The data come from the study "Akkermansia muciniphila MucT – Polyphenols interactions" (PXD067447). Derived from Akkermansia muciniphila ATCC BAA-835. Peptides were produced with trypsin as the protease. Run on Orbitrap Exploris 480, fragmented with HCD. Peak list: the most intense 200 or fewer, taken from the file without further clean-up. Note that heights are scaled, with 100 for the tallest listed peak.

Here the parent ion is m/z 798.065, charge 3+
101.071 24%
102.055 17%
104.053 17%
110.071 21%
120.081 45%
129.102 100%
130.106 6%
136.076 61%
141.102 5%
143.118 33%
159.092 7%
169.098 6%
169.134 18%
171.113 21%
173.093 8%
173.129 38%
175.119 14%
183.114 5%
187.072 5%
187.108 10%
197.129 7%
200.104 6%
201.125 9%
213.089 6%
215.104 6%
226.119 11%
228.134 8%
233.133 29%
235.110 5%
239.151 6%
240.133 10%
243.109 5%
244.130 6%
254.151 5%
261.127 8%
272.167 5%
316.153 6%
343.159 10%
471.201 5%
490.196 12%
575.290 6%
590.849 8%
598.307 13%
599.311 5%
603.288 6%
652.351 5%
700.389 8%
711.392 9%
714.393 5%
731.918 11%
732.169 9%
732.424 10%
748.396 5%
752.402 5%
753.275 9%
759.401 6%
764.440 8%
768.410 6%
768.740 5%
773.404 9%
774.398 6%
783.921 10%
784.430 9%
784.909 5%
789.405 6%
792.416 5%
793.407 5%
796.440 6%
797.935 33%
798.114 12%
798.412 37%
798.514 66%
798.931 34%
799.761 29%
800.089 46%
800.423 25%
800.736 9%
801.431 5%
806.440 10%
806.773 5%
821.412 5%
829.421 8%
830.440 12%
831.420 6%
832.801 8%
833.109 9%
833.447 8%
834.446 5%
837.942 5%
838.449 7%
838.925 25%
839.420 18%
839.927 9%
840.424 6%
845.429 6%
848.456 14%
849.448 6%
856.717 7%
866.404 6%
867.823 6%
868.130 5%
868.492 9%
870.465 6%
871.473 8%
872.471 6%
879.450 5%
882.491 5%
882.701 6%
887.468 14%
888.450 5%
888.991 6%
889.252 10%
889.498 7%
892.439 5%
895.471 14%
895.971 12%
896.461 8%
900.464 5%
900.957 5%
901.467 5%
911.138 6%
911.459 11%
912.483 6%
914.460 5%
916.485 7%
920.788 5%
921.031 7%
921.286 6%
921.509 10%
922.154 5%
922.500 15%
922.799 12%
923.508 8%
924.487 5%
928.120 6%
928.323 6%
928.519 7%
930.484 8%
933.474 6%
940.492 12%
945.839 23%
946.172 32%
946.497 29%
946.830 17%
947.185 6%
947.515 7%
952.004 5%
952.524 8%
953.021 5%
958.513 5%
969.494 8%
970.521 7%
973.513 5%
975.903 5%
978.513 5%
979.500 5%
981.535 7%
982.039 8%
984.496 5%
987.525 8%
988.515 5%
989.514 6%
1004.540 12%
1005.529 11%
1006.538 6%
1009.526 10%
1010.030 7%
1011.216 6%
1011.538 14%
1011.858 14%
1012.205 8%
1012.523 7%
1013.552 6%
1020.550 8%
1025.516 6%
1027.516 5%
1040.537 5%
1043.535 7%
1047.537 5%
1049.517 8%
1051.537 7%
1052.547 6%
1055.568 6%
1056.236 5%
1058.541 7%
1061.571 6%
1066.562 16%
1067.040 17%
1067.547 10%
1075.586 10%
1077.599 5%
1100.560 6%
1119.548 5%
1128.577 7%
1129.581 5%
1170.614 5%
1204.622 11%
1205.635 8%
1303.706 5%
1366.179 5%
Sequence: M[Oxidation]INDLINQMVEAGVHLGHQTR
Assignment confidence: firm
PTMs: oxidation on M1
Formula: C100H166N32O32S2
Intensity explained: 21%
Bonds covered: 13 of 20
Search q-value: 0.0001
Species: Akkermansia muciniphila
Precursor neutral mass: 2391.173 Da
Residues the ladder does not order: M1-I2, N7-M9, G13-V14, G17-T20
Marked peaks: 101.07: imm. Q, 102.06: imm. E, 104.05: imm. M, 110.07: imm. H, 175.12: y1+, 197.13: b2-CH4SO+, 228.13: internal-AGV, 233.13: a2+, 261.13: b2+, 490.20: b4+, 575.29: a5+, 598.31: y5+, 599.31: y5+ 13C, 603.29: b5+, 652.35: y12++, 711.39: y6+, 830.44: y7-H2O+, 831.42: y7-NH3+, 838.93: y15++, 839.42: y15++ 13C, 839.93: y15++ 13C2, 840.42: y15++ 13C3, 848.46: y7+, 895.47: y16++, 895.97: y16++ 13C, 930.48: y8-NH3+, 952.00: y17++, 987.53: y9-NH3+, 1004.54: y9+, 1009.53: y18++, 1010.03: y18++ 13C, 1025.52: b9-CH4SO+, 1058.54: y10-NH3+, 1066.56: y19++, 1075.59: y10+, 1100.56: b20-H2O++, 1204.62: y11+, 1205.64: y11+ 13C, 1303.71: y12+